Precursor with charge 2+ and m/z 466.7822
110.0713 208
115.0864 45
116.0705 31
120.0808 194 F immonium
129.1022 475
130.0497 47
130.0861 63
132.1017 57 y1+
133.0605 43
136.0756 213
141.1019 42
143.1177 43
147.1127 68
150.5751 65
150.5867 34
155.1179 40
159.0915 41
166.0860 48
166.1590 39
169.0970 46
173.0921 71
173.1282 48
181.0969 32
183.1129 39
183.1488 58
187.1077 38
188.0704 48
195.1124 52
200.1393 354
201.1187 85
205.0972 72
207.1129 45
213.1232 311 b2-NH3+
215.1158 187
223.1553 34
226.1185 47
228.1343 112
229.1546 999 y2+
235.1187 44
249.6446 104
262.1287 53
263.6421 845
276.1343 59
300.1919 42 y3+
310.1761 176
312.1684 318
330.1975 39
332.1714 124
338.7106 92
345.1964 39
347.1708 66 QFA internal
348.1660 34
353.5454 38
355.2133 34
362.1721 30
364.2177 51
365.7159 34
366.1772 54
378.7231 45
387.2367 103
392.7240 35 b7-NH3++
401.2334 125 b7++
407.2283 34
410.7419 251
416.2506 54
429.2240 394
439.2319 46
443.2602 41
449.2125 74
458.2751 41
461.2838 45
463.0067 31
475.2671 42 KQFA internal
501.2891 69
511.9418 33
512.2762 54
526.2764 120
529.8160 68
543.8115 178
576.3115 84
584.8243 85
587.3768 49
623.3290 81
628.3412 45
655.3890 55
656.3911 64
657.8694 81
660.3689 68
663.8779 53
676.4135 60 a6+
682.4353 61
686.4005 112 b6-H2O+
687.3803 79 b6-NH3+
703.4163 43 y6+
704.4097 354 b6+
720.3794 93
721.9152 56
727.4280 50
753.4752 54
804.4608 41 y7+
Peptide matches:
- KTKQFAPI - very strong
Precursor mass error: +0.8 ppm; Intensity explained: 25%; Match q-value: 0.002; Protein: ATP synthase F(1) complex subunit beta, mitochondrial (ATP5F1B, P06576); Location: 159-166; Protein's organism: Homo sapiens; Observed mass: 931.550 Da; Stretches of unproven order: K3-F5

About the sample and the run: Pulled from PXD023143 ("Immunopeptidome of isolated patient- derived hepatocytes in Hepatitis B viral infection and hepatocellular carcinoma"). The sample was obtained from Homo sapiens. HLA-I immunoprecipitation from isolated hepatocytes; peptides eluted with 0.15% TFA, 10 kDa filtered, C18/HLB desalted; nanoLC (50 cm C18, 2 h gradient) on Orbitrap Fusion Lumos, positive mode, DDA with HCD fragmentation. Digestion: none; peptides measured without protease treatment. Spectra from Orbitrap Fusion Lumos, fragmentation method HCD.